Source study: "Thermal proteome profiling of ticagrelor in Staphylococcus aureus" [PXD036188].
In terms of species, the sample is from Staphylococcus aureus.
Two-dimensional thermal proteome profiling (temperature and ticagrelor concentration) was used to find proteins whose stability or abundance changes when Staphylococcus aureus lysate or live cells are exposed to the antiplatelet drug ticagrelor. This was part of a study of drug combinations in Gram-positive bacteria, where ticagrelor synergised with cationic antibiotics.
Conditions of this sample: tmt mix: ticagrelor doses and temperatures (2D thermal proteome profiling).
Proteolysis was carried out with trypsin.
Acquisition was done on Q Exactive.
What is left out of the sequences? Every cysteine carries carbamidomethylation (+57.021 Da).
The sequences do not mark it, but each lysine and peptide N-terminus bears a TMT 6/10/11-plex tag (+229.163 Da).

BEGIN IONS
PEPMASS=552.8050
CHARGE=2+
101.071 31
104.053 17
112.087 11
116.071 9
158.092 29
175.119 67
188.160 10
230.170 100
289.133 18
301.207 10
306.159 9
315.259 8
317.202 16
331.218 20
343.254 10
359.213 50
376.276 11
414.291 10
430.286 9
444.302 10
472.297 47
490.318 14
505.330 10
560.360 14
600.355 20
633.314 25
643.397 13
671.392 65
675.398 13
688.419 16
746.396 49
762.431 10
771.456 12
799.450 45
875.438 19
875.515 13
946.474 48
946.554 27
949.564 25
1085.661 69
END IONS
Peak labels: {"101.071": "Imm-Q", "104.053": "Imm-M", "112.087": "Imm-R-NH3", "158.092": "y1-NH3", "175.119": "y1", "230.170": "cleaved tag", "289.133": "y2-NH3", "306.159": "y2", "331.218": "a1", "359.213": "b1", "444.302": "a2", "472.297": "b2", "633.314": "y5", "643.397": "a4", "671.392": "b4", "746.396": "y6", "771.456": "a5", "799.450": "b5"}
Sequences that fit:
1) EIAQQMR, probability 0.98
Modifications: only the fixed ones
Intensity explained: 61%
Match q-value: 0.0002
Protein's organism: Staphylococcus aureus
Neutral mass: 1103.595 Da
Residues whose order the peaks leave open: A3-Q4